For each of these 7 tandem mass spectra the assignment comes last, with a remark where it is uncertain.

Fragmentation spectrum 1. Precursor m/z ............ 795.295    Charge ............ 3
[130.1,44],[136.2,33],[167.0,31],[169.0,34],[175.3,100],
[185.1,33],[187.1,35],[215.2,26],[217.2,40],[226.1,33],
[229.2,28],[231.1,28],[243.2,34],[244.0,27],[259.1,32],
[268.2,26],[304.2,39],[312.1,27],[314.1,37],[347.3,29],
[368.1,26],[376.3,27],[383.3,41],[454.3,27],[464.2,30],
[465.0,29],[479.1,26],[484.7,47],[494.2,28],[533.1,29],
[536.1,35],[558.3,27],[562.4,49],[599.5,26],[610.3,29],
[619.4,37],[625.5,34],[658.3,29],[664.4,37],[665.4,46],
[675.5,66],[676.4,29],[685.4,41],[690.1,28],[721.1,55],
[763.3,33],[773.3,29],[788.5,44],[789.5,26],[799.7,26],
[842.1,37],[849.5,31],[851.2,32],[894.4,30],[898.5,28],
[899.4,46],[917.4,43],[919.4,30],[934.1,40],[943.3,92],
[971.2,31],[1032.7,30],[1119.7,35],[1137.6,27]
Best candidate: MLDPS[+79.9663]S[+79.9663]SEEESDEILEEER
Match probability: 0.30
Other possibilities: MLDPS[+79.9663]SS[+79.9663]EEESDEILEEER (0.30); MLDPSS[+79.9663]S[+79.9663]EEESDEILEEER (0.20); MLDPS[+79.9663]SSEEES[+79.9663]DEILEEER (0.05)
Species: Mus musculus
Peak identities, taking the likeliest candidate: y1 = 175.3 | y2 = 304.2 | y4 = 562.4 | y5 = 675.5 | y6 = 788.5 | y7 = 917.4 | y8 = 1032.7 | y9 = 1119.7 | b4++ = 229.2 | y5-NH3 = 658.3 | b6-H2O = 773.3 | b12-H3PO4++ = 685.4 | a2 = 217.2 | y5 iso1 = 676.4 | y6 iso1 = 789.5

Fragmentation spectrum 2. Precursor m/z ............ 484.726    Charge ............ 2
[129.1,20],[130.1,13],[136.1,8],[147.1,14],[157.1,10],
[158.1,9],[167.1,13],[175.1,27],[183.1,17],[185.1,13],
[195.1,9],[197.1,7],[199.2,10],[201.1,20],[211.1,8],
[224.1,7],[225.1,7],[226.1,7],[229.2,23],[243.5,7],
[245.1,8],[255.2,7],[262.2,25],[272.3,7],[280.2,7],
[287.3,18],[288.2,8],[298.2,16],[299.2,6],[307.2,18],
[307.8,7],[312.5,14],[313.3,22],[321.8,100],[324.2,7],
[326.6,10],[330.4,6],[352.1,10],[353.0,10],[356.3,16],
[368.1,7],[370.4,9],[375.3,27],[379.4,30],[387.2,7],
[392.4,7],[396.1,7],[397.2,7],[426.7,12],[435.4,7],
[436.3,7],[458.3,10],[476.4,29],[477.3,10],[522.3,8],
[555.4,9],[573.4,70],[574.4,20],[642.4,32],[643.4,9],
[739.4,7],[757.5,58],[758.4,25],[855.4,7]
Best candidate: LDS[+79.9663]PTLSR
Match probability: 0.99
Bond coverage: 7 of 7; Species: Mus musculus
Peak identities: y1 = 175.1 | y2 = 262.2 | y3 = 375.3 | y4 = 476.4 | y5 = 573.4 | y5++ = 287.3 | y7 = 855.4 | b2 = 229.2 | b3 = 396.1 | y1-H2O = 157.1 | y2-NH3 = 245.1 | y4-H2O = 458.3 | y5-H2O = 555.4 | y6-H3PO4 = 642.4 | y6-H3PO4++ = 321.8 | y7-H3PO4 = 757.5 | y7-H3PO4++ = 379.4 | b2-H2O = 211.1 | b3-H3PO4 = 298.2 | a2 = 201.1 | a3 = 368.1 | y4 iso1 = 477.3 | y5 iso1 = 574.4 | y6-H3PO4 iso1 = 643.4 | y7-H3PO4 iso1 = 758.4

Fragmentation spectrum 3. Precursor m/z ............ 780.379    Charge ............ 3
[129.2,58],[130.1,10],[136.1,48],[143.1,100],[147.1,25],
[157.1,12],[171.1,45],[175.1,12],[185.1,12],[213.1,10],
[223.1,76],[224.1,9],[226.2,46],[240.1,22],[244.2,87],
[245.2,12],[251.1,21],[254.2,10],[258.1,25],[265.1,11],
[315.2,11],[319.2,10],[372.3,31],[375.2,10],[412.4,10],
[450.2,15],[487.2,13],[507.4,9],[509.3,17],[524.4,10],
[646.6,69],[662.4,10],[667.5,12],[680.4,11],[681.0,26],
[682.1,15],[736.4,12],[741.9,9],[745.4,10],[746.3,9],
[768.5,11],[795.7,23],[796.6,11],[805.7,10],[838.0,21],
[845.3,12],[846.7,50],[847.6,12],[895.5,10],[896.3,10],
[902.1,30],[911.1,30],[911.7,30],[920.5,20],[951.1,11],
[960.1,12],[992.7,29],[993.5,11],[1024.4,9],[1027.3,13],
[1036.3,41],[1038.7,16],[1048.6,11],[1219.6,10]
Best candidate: GLSYETTES[+79.9663]PRPVGQVADKPK
Match probability: 0.98
Bond coverage: 10 of 20; Species: Mus musculus
Peak identities: y1 = 147.1 | y2 = 244.2 | y3 = 372.3 | y4 = 487.2 | y10 = 1038.7 | y12++ = 646.6 | y16++ = 895.5 | y17++ = 960.1 | b2 = 171.1 | b3 = 258.1 | b19++ = 1048.6 | y1-H2O = 129.2 | y2-H2O = 226.2 | y7-NH3 = 768.5 | y13-H3PO4++ = 681.0 | y14-H3PO4++ = 745.4 | y16-H3PO4++ = 846.7 | y17-H3PO4++ = 911.1 | y17-H2O++ = 951.1 | y18-H3PO4++ = 992.7 | y19-H3PO4++ = 1036.3 | b3-H2O = 240.1 | b10-H3PO4++ = 524.4 | a2 = 143.1 | immonium Y = 136.1

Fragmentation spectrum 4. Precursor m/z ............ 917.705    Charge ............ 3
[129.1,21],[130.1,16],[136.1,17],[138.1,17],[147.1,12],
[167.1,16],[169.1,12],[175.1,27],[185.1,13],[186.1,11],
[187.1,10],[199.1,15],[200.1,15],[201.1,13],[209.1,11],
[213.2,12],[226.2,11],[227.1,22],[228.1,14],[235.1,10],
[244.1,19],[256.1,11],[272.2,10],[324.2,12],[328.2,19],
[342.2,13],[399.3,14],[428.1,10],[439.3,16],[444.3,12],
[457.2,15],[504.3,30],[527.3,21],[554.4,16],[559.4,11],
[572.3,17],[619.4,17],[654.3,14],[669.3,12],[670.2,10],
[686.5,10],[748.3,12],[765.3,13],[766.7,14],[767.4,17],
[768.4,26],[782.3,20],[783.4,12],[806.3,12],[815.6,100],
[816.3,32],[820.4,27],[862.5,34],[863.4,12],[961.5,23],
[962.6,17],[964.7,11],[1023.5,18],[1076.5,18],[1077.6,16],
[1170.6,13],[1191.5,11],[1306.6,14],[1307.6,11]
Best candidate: GS[+79.9663]EPDDAQLQPPEDDDVNEDTVER isolated at M+1
Match probability: 0.98
Bond coverage: 10 of 23; Species: Mus musculus
Peak identities: y1 = 175.1 | y4 = 504.3 | y5 = 619.4 | y6 = 748.3 | y7 = 862.5 | y8 = 961.5 | y9 = 1076.5 | y10 = 1191.5 | y11 = 1306.6 | y14++ = 815.6 | b3-H3PO4 = 256.1 | b7-H3PO4 = 654.3 | b8-H3PO4 = 782.3 | b10-H3PO4 = 1023.5 | b8-H3PO4 iso1 = 783.4 | y7 iso1 = 863.4 | y8 iso1 = 962.6 | y11 iso1 = 1307.6

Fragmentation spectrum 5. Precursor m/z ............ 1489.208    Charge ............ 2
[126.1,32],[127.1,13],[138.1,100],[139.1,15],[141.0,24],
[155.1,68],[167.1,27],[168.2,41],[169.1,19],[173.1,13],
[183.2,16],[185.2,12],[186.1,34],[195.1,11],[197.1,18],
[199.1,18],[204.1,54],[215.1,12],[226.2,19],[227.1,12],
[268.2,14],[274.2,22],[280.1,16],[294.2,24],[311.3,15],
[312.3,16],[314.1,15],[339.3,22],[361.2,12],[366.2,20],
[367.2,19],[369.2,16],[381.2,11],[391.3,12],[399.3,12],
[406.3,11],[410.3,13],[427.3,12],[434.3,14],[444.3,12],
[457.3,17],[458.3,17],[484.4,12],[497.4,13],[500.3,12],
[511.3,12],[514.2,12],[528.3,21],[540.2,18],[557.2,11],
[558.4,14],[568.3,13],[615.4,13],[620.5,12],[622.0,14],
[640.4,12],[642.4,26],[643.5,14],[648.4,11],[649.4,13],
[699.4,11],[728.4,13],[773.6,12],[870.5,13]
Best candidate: none found

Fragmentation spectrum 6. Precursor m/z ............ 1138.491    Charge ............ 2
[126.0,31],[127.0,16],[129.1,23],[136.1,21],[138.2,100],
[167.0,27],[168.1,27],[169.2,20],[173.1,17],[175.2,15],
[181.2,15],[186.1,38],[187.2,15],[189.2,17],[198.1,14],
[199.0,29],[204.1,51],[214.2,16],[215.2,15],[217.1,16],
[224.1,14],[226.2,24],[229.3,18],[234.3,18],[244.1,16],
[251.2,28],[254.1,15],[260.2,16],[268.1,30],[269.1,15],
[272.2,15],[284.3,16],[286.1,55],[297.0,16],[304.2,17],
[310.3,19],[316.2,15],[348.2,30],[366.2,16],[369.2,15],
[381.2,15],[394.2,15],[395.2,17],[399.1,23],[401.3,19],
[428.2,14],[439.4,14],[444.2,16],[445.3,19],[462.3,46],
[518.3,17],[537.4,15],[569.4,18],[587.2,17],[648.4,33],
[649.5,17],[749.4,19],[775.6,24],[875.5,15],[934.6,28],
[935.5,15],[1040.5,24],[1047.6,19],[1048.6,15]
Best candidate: DTSLTSGS[+79.9663]PTSDLGQTWNNSK
Match probability: 0.65
Other possibilities: DTSLTSGSPT[+79.9663]SDLGQTWNNSK (0.10); DTSLTSGSPTS[+79.9663]DLGQTWNNSK (0.10); DTSLTS[+79.9663]GSPTSDLGQTWNNSK (0.10)
Species: Mus musculus
Peak identities, taking the likeliest candidate: y2 = 234.3 | y3 = 348.2 | y4 = 462.3 | y5 = 648.4 | y6 = 749.4 | y8 = 934.6 | y9 = 1047.6 | b2 = 217.1 | b3 = 304.2 | b5 = 518.3 | y1-H2O = 129.1 | y4-NH3 = 445.3 | b2-H2O = 199.0 | b3-H2O = 286.1 | b6-H2O = 587.2 | a2 = 189.2 | y5 iso1 = 649.5 | y8 iso1 = 935.5 | y9 iso1 = 1048.6

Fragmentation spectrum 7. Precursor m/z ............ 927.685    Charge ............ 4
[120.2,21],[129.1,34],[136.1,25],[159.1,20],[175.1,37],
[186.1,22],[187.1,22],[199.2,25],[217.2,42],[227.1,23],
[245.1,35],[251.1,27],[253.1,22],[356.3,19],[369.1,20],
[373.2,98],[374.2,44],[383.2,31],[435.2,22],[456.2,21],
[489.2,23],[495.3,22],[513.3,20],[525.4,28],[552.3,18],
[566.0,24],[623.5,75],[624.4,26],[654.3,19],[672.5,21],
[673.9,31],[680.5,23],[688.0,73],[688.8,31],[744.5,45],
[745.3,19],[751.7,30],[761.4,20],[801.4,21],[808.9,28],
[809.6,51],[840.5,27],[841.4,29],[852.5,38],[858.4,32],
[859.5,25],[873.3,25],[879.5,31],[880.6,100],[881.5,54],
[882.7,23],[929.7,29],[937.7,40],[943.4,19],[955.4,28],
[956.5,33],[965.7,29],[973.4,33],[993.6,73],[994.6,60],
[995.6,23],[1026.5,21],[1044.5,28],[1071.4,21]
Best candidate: unidentified

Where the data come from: Derived from Mus musculus. The measurements were made on Orbitrap Fusion Lumos. The fragment scans are low resolution (about ±0.5 m/z).